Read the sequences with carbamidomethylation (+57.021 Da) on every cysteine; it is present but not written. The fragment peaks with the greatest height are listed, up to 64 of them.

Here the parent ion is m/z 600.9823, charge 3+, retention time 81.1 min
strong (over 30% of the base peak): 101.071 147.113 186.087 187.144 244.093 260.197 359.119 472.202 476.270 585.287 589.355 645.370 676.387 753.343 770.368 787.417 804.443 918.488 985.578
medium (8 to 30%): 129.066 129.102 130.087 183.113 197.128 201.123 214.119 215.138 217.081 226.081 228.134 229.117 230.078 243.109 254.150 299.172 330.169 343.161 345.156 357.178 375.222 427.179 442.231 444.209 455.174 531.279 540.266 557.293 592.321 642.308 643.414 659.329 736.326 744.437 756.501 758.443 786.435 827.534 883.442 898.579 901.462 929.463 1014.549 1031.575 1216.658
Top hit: IDNEIGQINQSLTDLK (prob. 99%)
Formula: C76H129N21O29
Theoretical neutral mass: 1799.9265 Da
Matched intensity: 78%
Backbone bonds with an ion: 14 of 15
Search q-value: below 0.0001
Order not shown by the fragments: I1-D2
Fragment ions: immonium Q 101.07 | y1-H2O 129.10 | y1-NH3 130.09 | y1 147.11 | internal GQ 186.09 | internal LT-CO 187.14 | internal LT-H2O 197.13 | a2 201.12 | internal LT 215.14 | internal TD 217.08 | internal NE-H2O 226.08 | internal IN 228.13 | b2 229.12 | internal DN 230.08 | internal NQ 243.11 | internal NE 244.09 | y2 260.20 | internal IGQ 299.17 | b3 343.16 | internal NEI 357.18 | internal DNE 359.12 | y3 375.22 | a4 444.21 | b4-NH3 455.17 | b4 472.20 | y4 476.27 | a5 557.29 | b5 585.29 | y5 589.36 | b6 642.31 | y6 676.39 | b7-NH3 753.34 | b7 770.37 | y7-H2O 786.44 | y7-NH3 787.42 | y7 804.44 | b8 883.44 | y8-NH3 901.46 | y8 918.49 | y9-NH3 1014.55 | y9 1031.58 | y11 1216.66

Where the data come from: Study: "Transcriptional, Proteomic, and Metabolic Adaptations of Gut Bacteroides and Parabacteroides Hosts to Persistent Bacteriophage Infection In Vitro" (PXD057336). Digestion: trypsin. Data were collected with HCD fragmentation on Orbitrap Exploris 480.